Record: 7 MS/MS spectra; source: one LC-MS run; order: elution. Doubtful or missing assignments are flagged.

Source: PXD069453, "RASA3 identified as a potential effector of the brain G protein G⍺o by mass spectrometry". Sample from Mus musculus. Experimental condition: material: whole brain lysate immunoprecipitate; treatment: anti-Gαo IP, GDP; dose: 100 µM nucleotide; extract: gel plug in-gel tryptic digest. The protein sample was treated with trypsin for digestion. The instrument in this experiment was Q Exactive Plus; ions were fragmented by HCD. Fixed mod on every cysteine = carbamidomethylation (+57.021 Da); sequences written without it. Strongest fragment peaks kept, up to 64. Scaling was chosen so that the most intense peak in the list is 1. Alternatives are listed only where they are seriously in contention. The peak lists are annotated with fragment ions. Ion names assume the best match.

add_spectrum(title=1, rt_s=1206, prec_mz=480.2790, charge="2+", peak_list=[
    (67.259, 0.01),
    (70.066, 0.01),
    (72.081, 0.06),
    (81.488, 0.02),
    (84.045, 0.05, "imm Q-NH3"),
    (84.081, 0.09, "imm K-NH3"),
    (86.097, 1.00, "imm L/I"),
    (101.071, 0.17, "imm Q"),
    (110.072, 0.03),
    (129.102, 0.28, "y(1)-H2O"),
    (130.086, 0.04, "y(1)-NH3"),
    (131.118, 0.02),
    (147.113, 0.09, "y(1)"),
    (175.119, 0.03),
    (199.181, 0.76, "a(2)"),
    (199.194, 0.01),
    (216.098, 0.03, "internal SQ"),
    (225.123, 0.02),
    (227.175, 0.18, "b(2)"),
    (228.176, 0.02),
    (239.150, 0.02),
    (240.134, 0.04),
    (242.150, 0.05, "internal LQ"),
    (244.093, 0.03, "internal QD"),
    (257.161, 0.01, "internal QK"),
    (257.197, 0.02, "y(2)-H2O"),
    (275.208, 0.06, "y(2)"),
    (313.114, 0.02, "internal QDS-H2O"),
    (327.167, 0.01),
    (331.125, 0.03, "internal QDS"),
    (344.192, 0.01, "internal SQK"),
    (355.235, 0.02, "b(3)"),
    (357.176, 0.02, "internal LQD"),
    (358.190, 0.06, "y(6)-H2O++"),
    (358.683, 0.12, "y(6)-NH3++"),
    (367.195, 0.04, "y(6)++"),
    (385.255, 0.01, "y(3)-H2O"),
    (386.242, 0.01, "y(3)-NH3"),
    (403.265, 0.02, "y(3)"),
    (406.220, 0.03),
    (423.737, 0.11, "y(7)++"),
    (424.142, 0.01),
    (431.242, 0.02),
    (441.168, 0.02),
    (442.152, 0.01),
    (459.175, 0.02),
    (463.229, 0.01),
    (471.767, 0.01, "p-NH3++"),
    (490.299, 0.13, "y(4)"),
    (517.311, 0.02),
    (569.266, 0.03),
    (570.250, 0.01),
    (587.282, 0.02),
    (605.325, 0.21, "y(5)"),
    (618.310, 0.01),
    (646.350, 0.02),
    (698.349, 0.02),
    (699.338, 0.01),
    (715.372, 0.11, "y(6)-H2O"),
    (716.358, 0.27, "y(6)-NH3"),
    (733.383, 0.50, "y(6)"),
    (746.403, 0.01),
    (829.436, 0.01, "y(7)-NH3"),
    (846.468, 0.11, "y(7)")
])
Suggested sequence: LLQDSQKK
Conf.: confident

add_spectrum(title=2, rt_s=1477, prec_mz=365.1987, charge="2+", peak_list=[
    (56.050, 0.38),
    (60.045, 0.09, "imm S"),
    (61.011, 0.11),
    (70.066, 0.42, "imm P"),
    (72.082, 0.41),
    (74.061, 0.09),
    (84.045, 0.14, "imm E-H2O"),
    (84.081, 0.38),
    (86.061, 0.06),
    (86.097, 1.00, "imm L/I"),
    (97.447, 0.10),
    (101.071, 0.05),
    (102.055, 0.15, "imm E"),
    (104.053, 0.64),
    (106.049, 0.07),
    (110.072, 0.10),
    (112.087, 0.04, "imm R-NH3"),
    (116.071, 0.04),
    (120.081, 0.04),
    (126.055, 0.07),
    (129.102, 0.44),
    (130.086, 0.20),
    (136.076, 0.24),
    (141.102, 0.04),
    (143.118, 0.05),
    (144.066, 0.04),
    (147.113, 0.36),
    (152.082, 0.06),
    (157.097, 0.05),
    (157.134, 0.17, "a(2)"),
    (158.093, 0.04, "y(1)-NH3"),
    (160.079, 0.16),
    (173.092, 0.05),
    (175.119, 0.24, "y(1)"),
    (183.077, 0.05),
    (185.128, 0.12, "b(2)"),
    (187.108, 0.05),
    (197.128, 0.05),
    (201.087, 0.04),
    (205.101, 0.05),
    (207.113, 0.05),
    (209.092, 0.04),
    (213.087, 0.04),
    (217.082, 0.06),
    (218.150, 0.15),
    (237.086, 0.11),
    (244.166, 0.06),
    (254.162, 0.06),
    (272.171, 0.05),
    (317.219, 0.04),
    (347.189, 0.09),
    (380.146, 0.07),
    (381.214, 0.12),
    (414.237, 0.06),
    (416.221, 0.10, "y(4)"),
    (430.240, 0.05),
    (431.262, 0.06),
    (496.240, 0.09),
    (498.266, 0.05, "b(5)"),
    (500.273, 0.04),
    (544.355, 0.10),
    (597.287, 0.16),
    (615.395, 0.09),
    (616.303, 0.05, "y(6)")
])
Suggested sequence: LAEPSGR
Conf.: probable
Next best: EAISPGR - unlikely

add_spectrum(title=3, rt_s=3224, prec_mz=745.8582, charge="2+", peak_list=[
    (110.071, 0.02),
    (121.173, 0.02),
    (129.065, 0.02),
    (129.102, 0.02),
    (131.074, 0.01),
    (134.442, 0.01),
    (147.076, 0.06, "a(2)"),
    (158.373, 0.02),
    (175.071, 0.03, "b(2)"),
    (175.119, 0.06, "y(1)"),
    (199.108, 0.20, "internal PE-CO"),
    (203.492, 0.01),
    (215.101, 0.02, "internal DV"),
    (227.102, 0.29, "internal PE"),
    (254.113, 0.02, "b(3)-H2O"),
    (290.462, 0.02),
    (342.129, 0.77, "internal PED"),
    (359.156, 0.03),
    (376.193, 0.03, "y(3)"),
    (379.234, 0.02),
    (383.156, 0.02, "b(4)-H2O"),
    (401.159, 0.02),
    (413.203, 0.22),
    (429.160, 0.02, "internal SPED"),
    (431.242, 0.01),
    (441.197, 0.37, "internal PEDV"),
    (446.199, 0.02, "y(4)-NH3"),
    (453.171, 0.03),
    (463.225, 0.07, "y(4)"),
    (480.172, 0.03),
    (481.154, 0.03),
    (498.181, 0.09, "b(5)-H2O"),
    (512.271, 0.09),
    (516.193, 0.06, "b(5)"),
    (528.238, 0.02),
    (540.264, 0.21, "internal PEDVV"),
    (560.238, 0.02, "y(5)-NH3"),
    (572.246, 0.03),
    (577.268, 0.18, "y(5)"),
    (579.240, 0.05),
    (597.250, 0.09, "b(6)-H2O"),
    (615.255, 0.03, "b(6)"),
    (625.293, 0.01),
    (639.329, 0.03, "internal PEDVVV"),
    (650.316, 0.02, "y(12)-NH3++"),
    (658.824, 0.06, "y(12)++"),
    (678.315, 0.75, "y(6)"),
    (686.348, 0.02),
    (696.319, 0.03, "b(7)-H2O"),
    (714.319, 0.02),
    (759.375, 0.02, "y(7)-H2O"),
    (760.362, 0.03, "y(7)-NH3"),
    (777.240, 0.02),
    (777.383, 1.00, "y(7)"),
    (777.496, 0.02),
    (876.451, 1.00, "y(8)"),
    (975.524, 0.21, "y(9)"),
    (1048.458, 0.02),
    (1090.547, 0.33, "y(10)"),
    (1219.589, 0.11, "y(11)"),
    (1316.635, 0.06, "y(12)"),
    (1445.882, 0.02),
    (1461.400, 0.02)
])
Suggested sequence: SSPEDVVVTNSSNR
Conf.: confident

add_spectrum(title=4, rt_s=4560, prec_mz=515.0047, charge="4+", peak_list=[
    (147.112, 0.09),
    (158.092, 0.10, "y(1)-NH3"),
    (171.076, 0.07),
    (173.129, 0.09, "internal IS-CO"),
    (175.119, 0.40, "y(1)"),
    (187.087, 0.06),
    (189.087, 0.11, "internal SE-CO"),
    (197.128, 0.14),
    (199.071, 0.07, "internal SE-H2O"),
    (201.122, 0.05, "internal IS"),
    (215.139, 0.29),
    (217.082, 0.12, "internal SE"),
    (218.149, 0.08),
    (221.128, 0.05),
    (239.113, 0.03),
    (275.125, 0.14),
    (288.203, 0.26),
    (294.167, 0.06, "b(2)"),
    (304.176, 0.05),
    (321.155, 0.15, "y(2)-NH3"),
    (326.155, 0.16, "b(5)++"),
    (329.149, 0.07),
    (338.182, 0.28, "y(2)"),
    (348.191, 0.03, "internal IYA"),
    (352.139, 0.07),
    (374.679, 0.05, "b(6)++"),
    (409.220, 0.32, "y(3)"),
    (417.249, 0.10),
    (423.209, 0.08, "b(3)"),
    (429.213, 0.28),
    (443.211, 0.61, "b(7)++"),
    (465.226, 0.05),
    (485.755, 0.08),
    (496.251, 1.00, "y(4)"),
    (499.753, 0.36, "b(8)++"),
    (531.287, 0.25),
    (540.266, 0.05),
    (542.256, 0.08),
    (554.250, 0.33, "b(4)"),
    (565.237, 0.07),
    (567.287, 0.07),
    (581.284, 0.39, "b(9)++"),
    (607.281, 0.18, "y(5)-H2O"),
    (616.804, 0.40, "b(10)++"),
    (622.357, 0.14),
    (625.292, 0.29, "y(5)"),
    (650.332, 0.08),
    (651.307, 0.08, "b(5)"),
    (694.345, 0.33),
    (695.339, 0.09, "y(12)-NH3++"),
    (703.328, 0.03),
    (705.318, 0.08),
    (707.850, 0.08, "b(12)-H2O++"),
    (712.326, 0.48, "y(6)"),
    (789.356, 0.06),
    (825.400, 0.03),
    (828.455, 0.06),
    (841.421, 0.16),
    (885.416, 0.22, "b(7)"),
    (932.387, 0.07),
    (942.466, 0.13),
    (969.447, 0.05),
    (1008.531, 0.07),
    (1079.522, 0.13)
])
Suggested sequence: RHEMPPHIYAISESAYR
Conf.: confident

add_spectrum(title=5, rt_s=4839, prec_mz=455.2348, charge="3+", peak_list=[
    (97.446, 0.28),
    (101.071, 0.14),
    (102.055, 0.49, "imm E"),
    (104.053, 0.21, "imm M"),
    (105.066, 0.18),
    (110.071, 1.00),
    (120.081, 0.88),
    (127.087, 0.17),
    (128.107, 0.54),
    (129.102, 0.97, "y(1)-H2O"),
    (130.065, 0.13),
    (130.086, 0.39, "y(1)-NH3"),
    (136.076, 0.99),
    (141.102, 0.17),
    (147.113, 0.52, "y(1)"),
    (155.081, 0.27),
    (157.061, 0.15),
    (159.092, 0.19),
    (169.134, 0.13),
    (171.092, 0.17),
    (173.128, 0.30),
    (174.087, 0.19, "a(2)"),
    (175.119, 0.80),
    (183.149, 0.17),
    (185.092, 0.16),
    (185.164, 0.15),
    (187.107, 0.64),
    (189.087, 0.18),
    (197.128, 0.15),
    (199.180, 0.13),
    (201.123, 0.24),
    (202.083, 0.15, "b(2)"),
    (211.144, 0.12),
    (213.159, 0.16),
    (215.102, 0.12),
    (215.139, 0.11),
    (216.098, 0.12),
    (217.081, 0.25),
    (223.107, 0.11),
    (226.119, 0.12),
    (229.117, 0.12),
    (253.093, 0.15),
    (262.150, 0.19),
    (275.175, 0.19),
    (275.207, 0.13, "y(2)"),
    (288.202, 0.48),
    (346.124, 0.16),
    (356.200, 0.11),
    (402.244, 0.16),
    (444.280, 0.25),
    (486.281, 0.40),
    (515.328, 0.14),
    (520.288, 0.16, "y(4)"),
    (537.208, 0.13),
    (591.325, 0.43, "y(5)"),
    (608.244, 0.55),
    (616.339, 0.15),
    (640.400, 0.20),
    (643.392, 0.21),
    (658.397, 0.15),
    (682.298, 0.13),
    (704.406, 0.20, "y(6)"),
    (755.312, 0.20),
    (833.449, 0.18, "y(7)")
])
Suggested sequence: NSLSEEIANMKK
Conf.: probable

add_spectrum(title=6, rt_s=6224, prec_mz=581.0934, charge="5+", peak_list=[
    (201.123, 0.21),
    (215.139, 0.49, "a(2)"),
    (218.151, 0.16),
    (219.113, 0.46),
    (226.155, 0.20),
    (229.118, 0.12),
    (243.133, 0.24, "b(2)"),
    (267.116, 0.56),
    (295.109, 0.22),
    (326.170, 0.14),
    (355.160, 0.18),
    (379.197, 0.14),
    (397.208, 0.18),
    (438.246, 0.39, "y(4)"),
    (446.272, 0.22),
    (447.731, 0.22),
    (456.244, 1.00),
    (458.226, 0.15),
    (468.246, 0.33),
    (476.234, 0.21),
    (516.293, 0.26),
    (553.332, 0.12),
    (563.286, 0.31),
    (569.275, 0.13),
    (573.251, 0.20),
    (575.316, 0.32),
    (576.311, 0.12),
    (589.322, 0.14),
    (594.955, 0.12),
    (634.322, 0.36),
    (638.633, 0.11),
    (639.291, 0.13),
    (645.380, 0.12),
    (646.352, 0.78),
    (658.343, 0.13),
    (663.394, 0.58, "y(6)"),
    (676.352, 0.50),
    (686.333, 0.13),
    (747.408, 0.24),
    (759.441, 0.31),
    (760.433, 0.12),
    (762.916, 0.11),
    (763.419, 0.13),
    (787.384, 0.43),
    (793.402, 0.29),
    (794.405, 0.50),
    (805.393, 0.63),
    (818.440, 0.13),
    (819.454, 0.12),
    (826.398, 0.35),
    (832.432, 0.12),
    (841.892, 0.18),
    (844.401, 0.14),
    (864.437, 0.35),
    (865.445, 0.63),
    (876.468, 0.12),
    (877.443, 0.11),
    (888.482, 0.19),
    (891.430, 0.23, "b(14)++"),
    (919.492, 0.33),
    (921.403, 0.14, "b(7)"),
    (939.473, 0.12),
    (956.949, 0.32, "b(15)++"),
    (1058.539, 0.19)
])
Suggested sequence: LEERYDDLKEEM(+15.99)TLMLNVPKPGHK
Conf.: possible
Next best: LEERYDDLKEEMTLM(+15.99)LNVPKPGHK - unlikely

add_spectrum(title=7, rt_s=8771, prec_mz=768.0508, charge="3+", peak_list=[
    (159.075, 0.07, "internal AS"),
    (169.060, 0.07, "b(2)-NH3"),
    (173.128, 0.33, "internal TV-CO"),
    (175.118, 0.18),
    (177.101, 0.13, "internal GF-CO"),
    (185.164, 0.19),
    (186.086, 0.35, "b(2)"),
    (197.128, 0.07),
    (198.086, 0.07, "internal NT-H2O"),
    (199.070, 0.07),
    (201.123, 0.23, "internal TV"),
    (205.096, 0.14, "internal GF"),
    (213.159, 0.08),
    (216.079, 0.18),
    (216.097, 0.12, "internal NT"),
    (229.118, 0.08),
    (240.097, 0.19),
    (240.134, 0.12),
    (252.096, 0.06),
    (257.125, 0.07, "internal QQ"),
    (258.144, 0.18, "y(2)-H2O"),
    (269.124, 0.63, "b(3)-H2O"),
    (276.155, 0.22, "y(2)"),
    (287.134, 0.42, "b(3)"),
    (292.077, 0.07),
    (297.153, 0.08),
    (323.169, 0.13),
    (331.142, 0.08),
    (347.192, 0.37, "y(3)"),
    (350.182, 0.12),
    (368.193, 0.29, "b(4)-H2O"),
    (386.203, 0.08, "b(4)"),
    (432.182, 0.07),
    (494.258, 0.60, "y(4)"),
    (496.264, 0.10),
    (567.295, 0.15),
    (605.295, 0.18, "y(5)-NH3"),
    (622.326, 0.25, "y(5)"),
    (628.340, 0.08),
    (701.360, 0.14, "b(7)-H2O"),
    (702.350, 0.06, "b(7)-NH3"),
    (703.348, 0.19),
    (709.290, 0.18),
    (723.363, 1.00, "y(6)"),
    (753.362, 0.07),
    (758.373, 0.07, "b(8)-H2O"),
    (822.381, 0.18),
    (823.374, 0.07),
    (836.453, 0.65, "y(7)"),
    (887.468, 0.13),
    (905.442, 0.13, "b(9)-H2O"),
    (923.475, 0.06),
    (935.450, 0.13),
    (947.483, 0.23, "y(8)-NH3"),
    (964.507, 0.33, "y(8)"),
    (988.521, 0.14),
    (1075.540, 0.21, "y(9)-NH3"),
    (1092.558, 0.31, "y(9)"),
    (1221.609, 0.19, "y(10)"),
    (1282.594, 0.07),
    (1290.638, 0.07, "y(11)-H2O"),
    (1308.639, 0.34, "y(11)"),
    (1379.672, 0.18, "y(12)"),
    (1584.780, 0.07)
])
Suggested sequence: ANTVYGLGFASEQQLTQFAEK
Conf.: confident